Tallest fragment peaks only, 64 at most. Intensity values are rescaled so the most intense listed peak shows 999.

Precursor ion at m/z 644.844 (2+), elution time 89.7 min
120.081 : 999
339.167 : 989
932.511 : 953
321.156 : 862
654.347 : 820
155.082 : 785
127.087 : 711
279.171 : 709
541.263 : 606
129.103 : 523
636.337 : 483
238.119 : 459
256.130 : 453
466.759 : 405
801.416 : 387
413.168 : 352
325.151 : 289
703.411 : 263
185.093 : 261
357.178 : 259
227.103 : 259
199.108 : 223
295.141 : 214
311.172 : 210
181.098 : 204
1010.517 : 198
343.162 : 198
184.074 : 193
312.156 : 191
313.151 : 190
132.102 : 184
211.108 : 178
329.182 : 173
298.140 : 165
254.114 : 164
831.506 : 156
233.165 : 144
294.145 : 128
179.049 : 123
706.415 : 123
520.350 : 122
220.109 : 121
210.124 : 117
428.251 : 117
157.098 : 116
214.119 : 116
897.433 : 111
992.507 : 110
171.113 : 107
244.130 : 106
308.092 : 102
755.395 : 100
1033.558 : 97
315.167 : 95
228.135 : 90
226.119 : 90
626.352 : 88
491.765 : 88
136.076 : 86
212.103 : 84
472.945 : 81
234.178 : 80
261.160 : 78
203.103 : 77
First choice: GPTTPEADKIFL, probability 0.99
Protein's organism: Mus musculus | Precursor neutral mass: 1287.673 Da | Order not fixed by the main ion series: G1-P2, P5-E6, A7-D8
Matched peaks:
mz,ion
120.081,imm F
339.167,b4-H2O
932.511,y8
654.347,int. PEADKI
155.082,b2
127.087,a2
279.171,y2
541.263,int. PEADK
636.337,p-NH3++
238.119,b3-H2O
256.130,b3
466.759,y8++
413.168,int. PEAD
185.093,int. TT-H2O
357.178,b4
227.103,int. PE
199.108,int. PT
181.098,int. PT-H2O
1010.517,b10
132.102,y1
329.182,a4
298.140,int. PEA
706.415,y6
520.350,y4
428.251,int. ADKI
897.433,b9
992.507,b10-H2O
171.113,int. PT-CO
244.130,int. DK
1033.558,y9
315.167,int. ADK
228.135,a3
261.160,y2-H2O
203.103,int. TT

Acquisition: Taxonomy: Mus musculus. The experiment did not involve protease digestion of the sample. The experiment used HCD for fragmentation.